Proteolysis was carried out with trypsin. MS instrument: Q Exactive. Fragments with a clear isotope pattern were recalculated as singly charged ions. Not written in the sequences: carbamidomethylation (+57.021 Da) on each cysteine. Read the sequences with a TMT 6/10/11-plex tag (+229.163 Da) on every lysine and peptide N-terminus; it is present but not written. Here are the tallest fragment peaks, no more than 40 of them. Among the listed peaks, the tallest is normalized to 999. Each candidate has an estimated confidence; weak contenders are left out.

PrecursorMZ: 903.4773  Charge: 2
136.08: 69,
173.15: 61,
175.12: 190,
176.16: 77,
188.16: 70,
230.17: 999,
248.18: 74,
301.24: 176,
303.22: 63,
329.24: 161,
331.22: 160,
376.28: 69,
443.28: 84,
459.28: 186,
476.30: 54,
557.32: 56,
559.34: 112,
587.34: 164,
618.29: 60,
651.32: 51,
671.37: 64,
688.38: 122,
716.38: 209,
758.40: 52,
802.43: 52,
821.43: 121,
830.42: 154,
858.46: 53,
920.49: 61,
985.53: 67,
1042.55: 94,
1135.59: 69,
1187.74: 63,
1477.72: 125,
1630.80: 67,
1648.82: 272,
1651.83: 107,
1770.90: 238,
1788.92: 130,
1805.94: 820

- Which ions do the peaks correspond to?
  230.17,tag ion
1805.94,parent
175.12,y_1
301.24,a_1
329.24,b_1
1477.72,y_13
821.43,y_7
1042.55,b_8
443.28,b_2
1135.59,y_10
136.08,immonium Y
985.53,b_7
671.37,b_4
920.49,y_8
557.32,b_3
758.40,b_5
651.32,y_5

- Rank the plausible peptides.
  VNNNSQVGLGYQQR, probability 0.99

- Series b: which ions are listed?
  b1, b2, b3, b4, b5, b7 and b8.

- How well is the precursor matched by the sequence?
  Taking 903.4764 as the calculated m/z, the error equals +1.0 ppm.

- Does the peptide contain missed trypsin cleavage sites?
  Missed cleavages: none.